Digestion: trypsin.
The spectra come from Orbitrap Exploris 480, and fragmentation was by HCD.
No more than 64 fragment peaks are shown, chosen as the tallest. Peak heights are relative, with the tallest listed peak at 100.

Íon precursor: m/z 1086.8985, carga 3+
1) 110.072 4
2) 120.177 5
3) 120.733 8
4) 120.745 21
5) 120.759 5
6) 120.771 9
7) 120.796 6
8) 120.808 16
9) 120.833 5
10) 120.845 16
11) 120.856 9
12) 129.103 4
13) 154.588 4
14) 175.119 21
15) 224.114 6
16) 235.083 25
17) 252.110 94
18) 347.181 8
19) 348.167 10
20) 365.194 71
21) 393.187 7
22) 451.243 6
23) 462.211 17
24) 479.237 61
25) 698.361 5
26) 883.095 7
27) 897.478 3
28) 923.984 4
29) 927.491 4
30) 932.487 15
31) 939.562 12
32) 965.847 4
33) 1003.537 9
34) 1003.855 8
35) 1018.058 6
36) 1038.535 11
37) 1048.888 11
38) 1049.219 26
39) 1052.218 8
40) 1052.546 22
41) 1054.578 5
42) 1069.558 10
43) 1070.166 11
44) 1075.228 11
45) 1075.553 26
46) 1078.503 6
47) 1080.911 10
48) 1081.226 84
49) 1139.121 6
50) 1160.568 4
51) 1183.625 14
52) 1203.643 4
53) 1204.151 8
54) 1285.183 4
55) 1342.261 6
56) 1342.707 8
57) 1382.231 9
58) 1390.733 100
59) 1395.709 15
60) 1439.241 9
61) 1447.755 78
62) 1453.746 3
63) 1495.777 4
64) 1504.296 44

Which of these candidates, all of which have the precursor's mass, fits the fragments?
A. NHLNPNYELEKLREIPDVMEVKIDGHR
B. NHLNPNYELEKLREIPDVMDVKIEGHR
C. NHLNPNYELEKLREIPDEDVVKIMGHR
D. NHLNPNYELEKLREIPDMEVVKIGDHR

C, NHLNPNYELEKLREIPDEDVVKIMGHR. b and y ions matched in the spectrum: 17 for A, 17 for B, 20 for C and 17 for D.

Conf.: almost certain, 99%
Marked peaks:
| m/z | ion |
|---|---|
| 175.12 | y1 |
| 939.56 | y8 |
| 1054.58 | y9 |
| 1183.63 | y10 |
| 1395.71 | y12 |
| 698.36 | y12++ |
| 897.48 | y15++ |
| 1018.06 | y17++ |
| 1139.12 | y19++ |
| 1203.64 | y20++ |
| 1285.18 | y21++ |
| 1390.73 | y23++ |
| 1447.76 | y24++ |
| 1504.30 | y25++ |
| 1048.89 | y26+++ |
| 252.11 | b2 |
| 365.19 | b3 |
| 479.24 | b4 |
| 932.49 | b15++ |
| 1038.54 | b17++ |
| 1160.57 | b19++ |
| 1382.23 | y23-NH3++ |
| 1439.24 | y24-NH3++ |
| 1495.78 | y25-NH3++ |
| 235.08 | b2-NH3 |
| 347.18 | b3-H2O |
| 348.17 | b3-NH3 |
| 462.21 | b4-NH3 |
| 1078.50 | b9-NH3 |
| 923.98 | b15-NH3++ |
| 224.11 | a2 |
| 451.24 | a4 |
| 1080.91 | parent-H2O+++ |
| 1081.23 | parent-NH3+++ |
| 110.07 | immonium H |
| 1049.22 | y26+++ M+1 |
| 1204.15 | y20++ M+1 |